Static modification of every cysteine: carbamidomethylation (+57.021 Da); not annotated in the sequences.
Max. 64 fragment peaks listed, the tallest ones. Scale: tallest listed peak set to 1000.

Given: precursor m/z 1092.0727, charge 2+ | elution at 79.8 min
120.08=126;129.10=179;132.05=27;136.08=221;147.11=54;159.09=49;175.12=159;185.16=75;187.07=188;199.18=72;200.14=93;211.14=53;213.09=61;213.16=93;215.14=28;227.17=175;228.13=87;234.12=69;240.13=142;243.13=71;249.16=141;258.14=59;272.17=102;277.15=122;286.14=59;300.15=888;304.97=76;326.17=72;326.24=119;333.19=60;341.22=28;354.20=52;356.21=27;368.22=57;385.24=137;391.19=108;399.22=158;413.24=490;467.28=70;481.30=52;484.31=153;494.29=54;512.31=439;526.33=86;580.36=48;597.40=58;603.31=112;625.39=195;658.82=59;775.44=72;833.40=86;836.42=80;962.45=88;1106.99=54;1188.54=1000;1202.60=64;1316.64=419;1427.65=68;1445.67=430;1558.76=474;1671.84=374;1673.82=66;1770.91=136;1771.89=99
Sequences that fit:
#1 GELLVIIEKPEEQWWSAR | very strong
Modifications: none; Formula: C101H155N25O29; Monoisotopic mass: 2182.1423 Da; Mass error: -5.2 ppm; Share of listed intensity explained: 72%; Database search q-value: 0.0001; Source protein: Crk-like protein (Crkl, P47941); Taxon: Mus musculus; Measured neutral mass: 2182.131 Da
Ions assigned:
y1 175.12
y3 333.19
y6 833.40
y7 962.45
y9 1188.54
y10 1316.64
y10++ 658.82
y11 1445.67
y12 1558.76
y13 1671.84
y13++ 836.42
y14 1770.91
b2 187.07
b3 300.15
b4 413.24
b5 512.31
b6 625.39
b5-H2O 494.29
a4 385.24
a5 484.31
a6 597.40
int. LV-CO 185.16
int. LL-CO 199.18
int. LV 213.16
int. EL-CO 215.14
int. LL 227.17
int. EK-H2O 240.13
int. EL 243.13
int. EK 258.14
int. LLV 326.24
int. ELL 356.21
W immonium 159.09

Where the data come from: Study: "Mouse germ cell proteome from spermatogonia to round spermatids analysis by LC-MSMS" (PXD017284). The sample was prepared from Mus musculus. Recorded for this sample: material: male germ cells; fraction: fraction 3. Protein digestion was performed with trypsin. These are HCD spectra acquired on Q Exactive HF.